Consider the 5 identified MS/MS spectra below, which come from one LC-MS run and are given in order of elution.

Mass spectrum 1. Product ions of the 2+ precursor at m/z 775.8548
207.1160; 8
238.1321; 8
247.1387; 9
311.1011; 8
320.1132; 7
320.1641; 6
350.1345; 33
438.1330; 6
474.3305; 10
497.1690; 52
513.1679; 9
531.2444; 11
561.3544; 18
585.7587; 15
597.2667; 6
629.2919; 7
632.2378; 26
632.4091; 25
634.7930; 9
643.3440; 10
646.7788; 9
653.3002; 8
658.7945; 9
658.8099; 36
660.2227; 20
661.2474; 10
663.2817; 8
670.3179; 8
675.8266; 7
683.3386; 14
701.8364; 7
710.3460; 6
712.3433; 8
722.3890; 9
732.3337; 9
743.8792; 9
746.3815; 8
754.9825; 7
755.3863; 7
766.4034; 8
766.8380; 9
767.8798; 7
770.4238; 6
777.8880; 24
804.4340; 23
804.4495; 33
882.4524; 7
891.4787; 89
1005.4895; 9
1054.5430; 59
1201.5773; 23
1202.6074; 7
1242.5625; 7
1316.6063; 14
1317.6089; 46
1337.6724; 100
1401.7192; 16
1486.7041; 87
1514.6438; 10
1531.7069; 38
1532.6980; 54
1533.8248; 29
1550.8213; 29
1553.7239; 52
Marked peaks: 474.3305 [y4], 561.3544 [y5 +S], 632.4091 [y6 +A], 804.4495 [y8 +GD], 891.4787 [y9 +S], 1054.5430 [y10 +Y], 1201.5773 [y11 +M[Oxidation]], 1316.6063 [y12 +D], 658.8099 [y12²⁺], 732.3337 [y13²⁺ +F], 350.1345 [b3 +SFD], 497.1690 [b4 +M[Oxidation]], 660.2227 [b5 +Y], 207.1160 [a2], 632.2378 [a5], 766.8380 [p-H2O²⁺], 513.1679 [int. DM[Oxidation]YS]
Putative IDs:
* SFDM[Oxidation]YSGDASLLTK, almost certain, 99%
Monoisotopic mass: 1549.6970 Da | Error: -1.3 ppm | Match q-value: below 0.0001 | Observed mass: 1549.695 Da | Order taken from the database: G7-D8, L11-K14

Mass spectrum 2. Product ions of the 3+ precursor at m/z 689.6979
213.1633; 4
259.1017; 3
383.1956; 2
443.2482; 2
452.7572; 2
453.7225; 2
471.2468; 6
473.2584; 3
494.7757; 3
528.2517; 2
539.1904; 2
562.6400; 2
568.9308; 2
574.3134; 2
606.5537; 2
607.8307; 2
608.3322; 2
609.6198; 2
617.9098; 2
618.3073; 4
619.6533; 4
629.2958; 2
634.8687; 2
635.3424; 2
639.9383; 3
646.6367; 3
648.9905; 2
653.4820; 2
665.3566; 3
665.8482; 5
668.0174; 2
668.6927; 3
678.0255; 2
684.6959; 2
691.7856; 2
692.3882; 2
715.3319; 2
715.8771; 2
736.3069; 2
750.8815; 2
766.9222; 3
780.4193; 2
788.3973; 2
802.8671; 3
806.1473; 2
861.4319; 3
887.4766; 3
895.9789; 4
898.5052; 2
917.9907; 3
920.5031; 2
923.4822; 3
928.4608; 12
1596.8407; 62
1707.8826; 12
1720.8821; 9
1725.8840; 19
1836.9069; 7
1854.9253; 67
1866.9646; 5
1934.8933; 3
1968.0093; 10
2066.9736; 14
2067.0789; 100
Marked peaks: 607.8307 [y10²⁺], 1596.8407 [y14], 1725.8840 [y15 +E], 1854.9253 [y16 +E], 1968.0093 [y17 +L], 471.2468 [b4], 1707.8826 [y15-H2O], 1836.9069 [y16-H2O], 443.2482 [a4], 2067.0789 [p], 383.1956 [int. PAVD], 608.3322 [y10²⁺ M+1]
Putative IDs:
* VLEEPAVDM[Oxidation]LHTVTDIIR, highly likely, 90%
Monoisotopic mass: 2066.0718 Da | Error: +0.0 ppm | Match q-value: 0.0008 | Observed mass: 2066.072 Da | Order taken from the database: P5-D8, M9-R18

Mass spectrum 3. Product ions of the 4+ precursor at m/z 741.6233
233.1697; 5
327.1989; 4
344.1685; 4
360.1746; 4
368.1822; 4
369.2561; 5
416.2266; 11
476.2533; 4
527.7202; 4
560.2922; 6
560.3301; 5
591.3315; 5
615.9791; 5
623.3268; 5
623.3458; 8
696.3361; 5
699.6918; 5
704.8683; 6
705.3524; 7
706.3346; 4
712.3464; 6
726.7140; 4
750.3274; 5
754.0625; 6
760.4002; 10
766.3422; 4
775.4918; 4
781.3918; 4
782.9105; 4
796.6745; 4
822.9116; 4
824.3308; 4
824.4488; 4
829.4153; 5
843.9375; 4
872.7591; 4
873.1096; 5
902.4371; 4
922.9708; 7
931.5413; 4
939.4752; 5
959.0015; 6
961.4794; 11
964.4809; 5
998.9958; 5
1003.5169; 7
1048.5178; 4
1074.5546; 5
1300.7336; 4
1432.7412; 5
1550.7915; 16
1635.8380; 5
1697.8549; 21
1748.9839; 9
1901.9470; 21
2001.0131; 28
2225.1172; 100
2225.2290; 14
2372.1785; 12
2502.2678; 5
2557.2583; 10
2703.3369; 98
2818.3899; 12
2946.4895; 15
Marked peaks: 623.3458 [y5], 760.4002 [y6 +H], 416.2266 [y7²⁺ +A], 1550.7915 [y13], 1697.8549 [y14 +F], 922.9708 [y15²⁺ +F], 1901.9470 [y16 +G], 2001.0131 [y17 +V], 872.7591 [y23³⁺], 2703.3369 [y24 +S], 939.4752 [y25³⁺ +I], 706.3346 [b6], 560.2922 [b11²⁺], 959.0015 [b17²⁺], 2557.2583 [b23]
Putative IDs:
* FISDKDASVVGFFKDLFSEAHSEFLK, almost certain, 99%
Monoisotopic mass: 2962.4753 Da | Error: -3.8 ppm | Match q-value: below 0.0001 | Observed mass: 2962.464 Da | Order taken from the database: D4-D6, A7-V9, K14-F17, S18-E19, S22-E23, F24-K26

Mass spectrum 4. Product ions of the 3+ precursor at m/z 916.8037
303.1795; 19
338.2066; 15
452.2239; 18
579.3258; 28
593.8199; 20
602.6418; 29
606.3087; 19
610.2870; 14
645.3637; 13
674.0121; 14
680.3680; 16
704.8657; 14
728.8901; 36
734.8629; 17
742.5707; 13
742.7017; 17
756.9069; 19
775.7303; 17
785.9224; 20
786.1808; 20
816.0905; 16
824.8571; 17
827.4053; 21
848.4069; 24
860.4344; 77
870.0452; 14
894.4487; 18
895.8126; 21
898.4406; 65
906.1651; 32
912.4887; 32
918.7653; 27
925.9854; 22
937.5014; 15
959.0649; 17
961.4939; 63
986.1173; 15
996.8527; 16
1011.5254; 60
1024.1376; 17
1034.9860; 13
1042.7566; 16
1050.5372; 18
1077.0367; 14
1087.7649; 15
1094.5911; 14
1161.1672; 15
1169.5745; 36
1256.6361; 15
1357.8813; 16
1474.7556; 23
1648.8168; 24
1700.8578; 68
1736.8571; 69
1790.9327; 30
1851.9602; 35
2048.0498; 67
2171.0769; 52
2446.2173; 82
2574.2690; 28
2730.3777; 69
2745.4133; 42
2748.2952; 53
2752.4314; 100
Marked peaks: 303.1795 [y3 +GAR], 579.3258 [y5 +YL], 680.3680 [y6 +T], 827.4053 [y7 +M[Oxidation]], 898.4406 [y8 +A], 1011.5254 [y9 +L], 1256.6361 [y12 +SSA], 1700.8578 [y16], 894.4487 [y17²⁺ +S], 2048.0498 [y19 +FL], 848.4069 [b7], 961.4939 [b8 +L], 925.9854 [b17²⁺], 2446.2173 [b22], 2574.2690 [b24 +GA], 1474.7556 [b13-H2O], 1648.8168 [b15-H2O], 860.4344 [b16-H2O²⁺], 1077.0367 [b20-NH3²⁺]
Putative IDs:
* SEKENIFLSPFSISSALAM[Oxidation]TYLGAR, almost certain, 99%
Monoisotopic mass: 2747.3840 Da | Error: +1.9 ppm | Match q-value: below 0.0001 | Observed mass: 2747.389 Da | Order taken from the database: S1-I6, P10-I13, S14-A16, Y21-L22, G23-A24

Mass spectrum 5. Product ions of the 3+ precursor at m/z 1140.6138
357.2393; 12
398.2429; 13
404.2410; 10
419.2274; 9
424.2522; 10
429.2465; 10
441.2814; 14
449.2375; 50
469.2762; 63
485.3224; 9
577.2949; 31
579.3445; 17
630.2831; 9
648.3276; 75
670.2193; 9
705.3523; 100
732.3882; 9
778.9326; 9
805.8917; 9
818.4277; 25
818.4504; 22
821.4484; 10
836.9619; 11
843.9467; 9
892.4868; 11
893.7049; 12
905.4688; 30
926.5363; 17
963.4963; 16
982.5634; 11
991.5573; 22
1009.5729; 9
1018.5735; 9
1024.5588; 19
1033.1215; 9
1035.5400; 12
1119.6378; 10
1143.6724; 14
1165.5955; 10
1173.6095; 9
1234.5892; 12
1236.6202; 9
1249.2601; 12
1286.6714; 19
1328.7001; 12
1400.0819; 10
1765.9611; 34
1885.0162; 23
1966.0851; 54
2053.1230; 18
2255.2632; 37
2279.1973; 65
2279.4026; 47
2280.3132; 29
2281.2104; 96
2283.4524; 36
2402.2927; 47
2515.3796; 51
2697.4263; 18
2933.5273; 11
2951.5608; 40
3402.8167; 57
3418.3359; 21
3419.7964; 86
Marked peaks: 449.2375 [y4], 577.2949 [y5 +Q], 648.3276 [y6 +A], 705.3523 [y7 +G], 818.4277 [y8 +L], 905.4688 [y9 +S], 1165.5955 [y11 +M[Oxidation]L], 1236.6202 [y12 +A], 2281.2104 [y22], 2951.5608 [y28], 398.2429 [b5], 469.2762 [b6 +A], 1286.6714 [b13], 1885.0162 [b19], 2255.2632 [b23], 2402.2927 [b24 +M[Oxidation]], 2515.3796 [b25 +L], 2933.5273 [y28-H2O], 1765.9611 [b18-H2O], 1966.0851 [b20-H2O], 2053.1230 [b21-H2O], 2697.4263 [b27-H2O], 441.2814 [a6]
Putative IDs:
* ALAAAAPAQNIFFSPLSITVSLAM[Oxidation]LSLGAQSNTK, highly likely, 90%
Monoisotopic mass: 3418.8170 Da | Error: +0.7 ppm | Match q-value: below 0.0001 | Observed mass: 3418.820 Da | Order taken from the database: A1-A5, P7-F12, S14-T19, V20-L22, S31-K34

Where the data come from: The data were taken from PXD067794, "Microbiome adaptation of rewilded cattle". Material from Bos taurus was analysed. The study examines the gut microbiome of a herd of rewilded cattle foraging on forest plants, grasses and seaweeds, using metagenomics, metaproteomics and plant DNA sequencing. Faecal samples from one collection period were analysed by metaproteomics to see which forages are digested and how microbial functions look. Experimental condition: material: feces; setting: rewilded free-ranging herd, forest and coastal foraging; extract: microbial cell protein, in-gel tryptic digest. The proteins were cleaved with trypsin. Source instrument: timsTOF Pro.